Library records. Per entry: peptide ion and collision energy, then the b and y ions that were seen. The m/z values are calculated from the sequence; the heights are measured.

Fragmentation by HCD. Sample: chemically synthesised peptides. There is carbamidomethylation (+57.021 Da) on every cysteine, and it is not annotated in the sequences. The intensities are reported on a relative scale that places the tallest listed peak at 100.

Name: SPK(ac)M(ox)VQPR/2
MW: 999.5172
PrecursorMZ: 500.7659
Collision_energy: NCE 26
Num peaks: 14
175.119 6 y1
185.092 10 b2
272.172 55 y2
355.198 23 b3
400.230 21 y3
408.723 38 y6²⁺
457.250 100 y7²⁺
499.299 28 y4
502.233 15 b4
601.301 12 b5
646.334 34 y5
729.360 18 b6
816.440 26 y6
913.492 1 y7

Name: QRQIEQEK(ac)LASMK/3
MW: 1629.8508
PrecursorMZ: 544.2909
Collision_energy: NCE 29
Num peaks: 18
147.113 58 y1
278.153 11 y2
285.167 7 b2
328.180 27 b5²⁺
360.210 9 y6²⁺
365.185 51 y3
413.226 44 b3
436.222 77 y4
526.310 57 b4
541.783 21 b8²⁺
549.307 100 y5
655.352 80 b5
677.360 9 b11²⁺
719.412 85 y6
783.411 25 b6
848.455 77 y7
912.453 32 b7
976.513 36 y8

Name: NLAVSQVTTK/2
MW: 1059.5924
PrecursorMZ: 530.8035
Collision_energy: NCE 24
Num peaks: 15
147.113 1 y1
228.134 56 b2
248.160 2 y2
299.171 36 b3
349.208 4 y3
381.721 1 y7²⁺
398.240 9 b4
448.277 2 y4
473.782 3 y9²⁺
485.272 1 b5
576.335 4 y5
663.367 44 y6
712.399 1 b7
762.436 53 y7
833.473 100 y8